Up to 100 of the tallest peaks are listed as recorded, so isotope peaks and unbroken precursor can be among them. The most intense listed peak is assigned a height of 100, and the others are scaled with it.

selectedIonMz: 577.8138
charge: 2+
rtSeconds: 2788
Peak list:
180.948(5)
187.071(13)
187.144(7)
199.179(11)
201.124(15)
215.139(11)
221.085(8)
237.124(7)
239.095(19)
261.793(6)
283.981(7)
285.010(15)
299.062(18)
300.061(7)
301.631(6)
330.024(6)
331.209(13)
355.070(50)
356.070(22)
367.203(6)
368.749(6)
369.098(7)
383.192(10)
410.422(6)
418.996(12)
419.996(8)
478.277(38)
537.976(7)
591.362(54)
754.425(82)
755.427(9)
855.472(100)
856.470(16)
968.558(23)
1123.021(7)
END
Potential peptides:
  ADITYLFGVR (99%)
Mods: none
Formula: C54H83N13O15
Theoretical neutral mass: 1153.6132 Da
Precursor error: -0.1 ppm
Matched intensity: 59%
Backbone bonds with an ion: 6 of 9
Neutral mass: 1153.613 Da
Peak identities: b(2)+ (187.071); int IT-CO (187.144); int IT (215.139); y(3)+ (331.209); b(4)-H2O+ (383.192); y(4)+ (478.277); y(5)+ (591.362); y(6)+ (754.425); y(6)+ iso1 (755.427); y(7)+ (855.472); y(7)+ iso1 (856.470); y(8)+ (968.558)

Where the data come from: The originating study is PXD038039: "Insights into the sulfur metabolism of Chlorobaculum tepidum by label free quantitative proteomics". The sample is from Chlorobaculum tepidum TLS. The sample: material: extracellular sulfur globules; time: 20 hours post incubation. The proteins underwent trypsin digestion. Fragmentation was carried out by HCD.